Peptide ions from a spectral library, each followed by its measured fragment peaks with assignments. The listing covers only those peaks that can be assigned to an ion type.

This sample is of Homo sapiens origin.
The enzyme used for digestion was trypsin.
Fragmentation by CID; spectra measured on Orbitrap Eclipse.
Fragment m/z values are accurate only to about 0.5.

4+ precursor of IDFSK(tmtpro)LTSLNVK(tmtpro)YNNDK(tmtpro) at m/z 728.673
448.46 121 b_5++
451.34 205 y_1
566.40 181 y_2
589.88 121 b_8-H2O++
646.66 312 b_9-H2O++ or b_12-H2O+++
652.57 210 b_12+++
655.61 114 b_9++
680.38 198 y_3
695.37 789 y_6++
712.60 120 b_10++
745.03 264 y_7++ or b_14+++
762.12 248 b_11++
794.43 218 y_4
802.19 579 y_8++
858.68 368 y_9++
895.54 129 b_5
902.22 999 y_10++
952.51 513 y_11++
957.52 196 y_5
978.20 116 b_12++
Estimated confidence: secure